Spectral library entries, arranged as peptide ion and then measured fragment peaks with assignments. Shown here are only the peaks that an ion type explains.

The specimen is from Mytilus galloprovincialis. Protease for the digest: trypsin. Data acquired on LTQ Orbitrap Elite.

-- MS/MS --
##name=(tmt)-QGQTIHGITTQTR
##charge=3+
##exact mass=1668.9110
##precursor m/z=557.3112
# mz,abundance,ion
110.071,9999,imm(H)
175.119,1090,y1
230.171,3398,cleaved tag
358.229,2527,b1
415.251,850,b2
515.314,1490,a3
543.309,4333,b3
606.320,1356,y5
616.361,2201,a4
626.347,1148,b4-H2O
644.357,5146,b4
719.398,1149,y6
729.447,1421,a5
757.441,2178,b5
776.425,9730,y7
913.487,4685,y8
Reliability: 0.99

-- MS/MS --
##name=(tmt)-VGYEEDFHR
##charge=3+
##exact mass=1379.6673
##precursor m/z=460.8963
# mz,abundance,ion
102.054,5040,imm(E)
110.071,3418,imm(H)
112.087,306,imm(R-NH3)
120.081,2569,imm(F)
136.076,7380,imm(Y)
158.093,1465,y1-NH3
175.119,7801,y1
230.170,2902,cleaved tag
257.140,264,int FH-CO
278.125,326,y6³⁺
285.135,555,int FH
295.152,1205,y2-NH3
301.244,1911,a1
312.178,2658,y2
329.239,2500,b1
358.266,634,a2
386.260,9999,b2
400.163,333,int DFH
442.221,726,y3-NH3
459.247,3511,y3
521.329,5242,a3
549.324,5532,b3
557.249,686,y4-NH3
574.274,2850,y4
650.371,1380,a4
678.368,2870,b4
685.304,899,y5-H2O
686.294,314,y5-NH3
703.317,2531,y5
814.347,589,y6-H2O
815.338,335,y6-NH3
832.362,986,y6
922.438,973,b6
1052.444,307,y8
Reliability: 0.99

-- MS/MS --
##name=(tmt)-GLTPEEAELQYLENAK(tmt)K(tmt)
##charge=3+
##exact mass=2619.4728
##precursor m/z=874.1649
# mz,abundance,ion
102.055,717,imm(E)
136.075,1106,imm(Y)
227.102,1112,int PE
230.170,6577,cleaved tag
242.150,704,int LQ
287.191,1682,b1
356.145,1209,int PEE
372.280,1376,a2
376.275,1092,y1
400.276,2415,b2
427.181,725,int PEEA
473.327,1722,a3
501.323,7735,b3
699.419,1332,a5
727.418,3145,b5
733.529,1679,y2
804.569,1532,y3
856.459,5228,b6
899.501,832,a7
918.609,3333,y4
927.494,2476,b7
1028.538,1081,a8
1029.640,760,y5-H2O
1047.655,2506,y5
1056.539,9999,b8
1160.737,3349,y6
1169.623,2462,b9
1297.672,3182,b10
1323.799,5693,y7
1451.848,2535,y8
1564.940,934,y9
Reliability: 0.99

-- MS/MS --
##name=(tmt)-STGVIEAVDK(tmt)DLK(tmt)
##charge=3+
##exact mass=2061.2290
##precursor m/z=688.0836
# mz,abundance,ion
102.055,562,imm(E)
230.170,9999,cleaved tag
289.208,948,a1
317.202,1457,b1
376.275,2097,y1
475.272,1455,b3
489.359,3956,y2
546.345,1113,a4
574.339,2653,b4
604.385,2001,y3
788.468,599,a6
816.462,1966,b6
887.496,1449,b7
961.642,975,y4
1101.594,1642,b9
1175.724,957,y6
1246.771,635,y7
1375.809,1295,y8
1488.889,931,y9
Reliability: 0.99